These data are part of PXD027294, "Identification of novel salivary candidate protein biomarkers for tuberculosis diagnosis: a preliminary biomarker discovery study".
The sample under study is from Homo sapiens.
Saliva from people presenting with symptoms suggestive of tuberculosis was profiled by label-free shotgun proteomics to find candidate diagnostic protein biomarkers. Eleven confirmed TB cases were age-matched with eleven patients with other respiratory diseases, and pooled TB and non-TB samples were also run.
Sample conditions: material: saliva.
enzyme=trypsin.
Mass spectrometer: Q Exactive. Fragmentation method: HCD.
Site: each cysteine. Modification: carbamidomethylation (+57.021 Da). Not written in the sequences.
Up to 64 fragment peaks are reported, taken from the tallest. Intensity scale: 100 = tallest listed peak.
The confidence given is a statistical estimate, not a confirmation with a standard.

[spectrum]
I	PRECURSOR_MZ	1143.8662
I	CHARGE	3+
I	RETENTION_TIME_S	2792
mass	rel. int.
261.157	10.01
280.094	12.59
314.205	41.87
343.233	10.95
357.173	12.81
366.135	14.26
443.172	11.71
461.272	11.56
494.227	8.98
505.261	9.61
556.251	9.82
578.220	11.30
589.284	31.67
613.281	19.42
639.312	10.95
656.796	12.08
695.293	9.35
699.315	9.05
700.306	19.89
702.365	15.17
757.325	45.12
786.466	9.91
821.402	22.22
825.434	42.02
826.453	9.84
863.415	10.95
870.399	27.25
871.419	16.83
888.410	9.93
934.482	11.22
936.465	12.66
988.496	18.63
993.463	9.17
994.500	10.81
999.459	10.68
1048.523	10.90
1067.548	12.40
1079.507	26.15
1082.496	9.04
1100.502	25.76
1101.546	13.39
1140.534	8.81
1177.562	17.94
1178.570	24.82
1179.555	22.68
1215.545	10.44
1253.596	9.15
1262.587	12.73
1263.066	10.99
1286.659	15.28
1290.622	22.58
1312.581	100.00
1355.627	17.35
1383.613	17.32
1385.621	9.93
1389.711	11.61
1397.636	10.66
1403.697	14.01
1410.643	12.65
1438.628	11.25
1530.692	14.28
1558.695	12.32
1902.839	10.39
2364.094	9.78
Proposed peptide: SLLFMQWGQ(deam)IVDHDLDFAPDTELGSSEYSK - 0.80 or anything else - 0.20
Precursor neutral mass: 3428.577 Da
Fragment matches:
| m/z | ion |
|---|---|
| 1312.58 | y12 |
| 757.33 | y7 |
| 314.21 | b3 |
| 1100.50 | y10 |
| 700.31 | y6 |
| 613.28 | y5 |
| 1355.63 | y24^2 |
| 1383.61 | y13 |
| 1286.66 | b11-18 |
| 702.37 | b6-18 |
| 1530.69 | y14 |
| 1262.59 | y23^2 |
| 1410.64 | y25-18^2 |
| 1558.70 | y27^2 |
| 656.80 | y12^2 |
| 443.17 | internal PDTE |
| 461.27 | b4 |
| 999.46 | y9 |
| 1215.55 | y11 |
| 1082.50 | y10-18 |